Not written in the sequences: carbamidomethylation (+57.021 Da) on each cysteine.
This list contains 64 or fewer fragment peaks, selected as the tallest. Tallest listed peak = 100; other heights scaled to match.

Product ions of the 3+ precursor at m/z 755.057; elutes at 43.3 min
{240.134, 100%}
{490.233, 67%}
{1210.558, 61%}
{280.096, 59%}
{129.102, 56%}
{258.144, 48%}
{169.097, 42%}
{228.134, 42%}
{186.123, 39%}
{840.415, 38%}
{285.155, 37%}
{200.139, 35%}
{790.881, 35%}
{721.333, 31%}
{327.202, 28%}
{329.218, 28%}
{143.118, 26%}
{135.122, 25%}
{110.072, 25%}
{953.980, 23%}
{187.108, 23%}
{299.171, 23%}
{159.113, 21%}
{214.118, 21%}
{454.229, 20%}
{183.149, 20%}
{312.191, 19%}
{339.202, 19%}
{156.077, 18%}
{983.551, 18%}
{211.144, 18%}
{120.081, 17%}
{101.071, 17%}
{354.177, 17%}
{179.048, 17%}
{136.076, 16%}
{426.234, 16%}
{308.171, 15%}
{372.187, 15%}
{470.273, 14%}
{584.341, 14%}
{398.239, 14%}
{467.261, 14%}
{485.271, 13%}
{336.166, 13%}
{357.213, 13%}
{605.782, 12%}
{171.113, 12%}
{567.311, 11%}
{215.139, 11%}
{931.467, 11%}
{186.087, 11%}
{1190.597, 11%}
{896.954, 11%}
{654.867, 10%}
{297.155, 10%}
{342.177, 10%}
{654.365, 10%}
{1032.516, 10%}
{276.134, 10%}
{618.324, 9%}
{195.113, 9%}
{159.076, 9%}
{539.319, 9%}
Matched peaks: 240.134 b3-H2O, 490.233 y4, 1210.558 y10, 280.096 y2, 258.144 b3, 169.097 b2-H2O, 228.134 int(NI), 186.123 int(GK), 840.415 y15++, 285.155 int(AVN), 200.139 int(NI-CO), 790.881 y14++, 721.333 int(PSFCTK), 327.202 int(VNI), 329.218 a4, 143.118 int(AV-CO), 953.980 y17++, 187.108 b2, 159.113 a2, 214.118 int(VN), 454.229 b5-NH3, 183.149 int(PI-CO), 312.191 int(PIT), 339.202 b4-H2O, 211.144 int(PI), 120.081 immonium F, 101.071 immonium Q, 179.048 y1, 372.187 int(SAVN), 584.341 b6, 398.239 int(AVNI), 357.213 b4, 605.782 y10++, 171.113 int(AV), 567.311 b6-NH3, 215.139 int(IT), 186.087 int(GQ), 896.954 y16++, 342.177 int(VGQG), 618.324 y5, 159.076 int(SA)
Peptide matches:
- VSAVNIVGQGKPSFCTKPITC | 0.99
Modifications: only the fixed ones; Chemical formula: C98H163N27O30S2; Species: Mus musculus; Neutral mass: 2262.149 Da; Specificity: one end was not made by the enzyme

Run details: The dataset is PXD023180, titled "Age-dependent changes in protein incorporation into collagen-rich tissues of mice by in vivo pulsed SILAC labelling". The sample under study is from Mus musculus. Sample details: treatment: pulsed SILAC heavy lysine diet. Cleavage enzyme: trypsin. Which fragmentation method? HCD.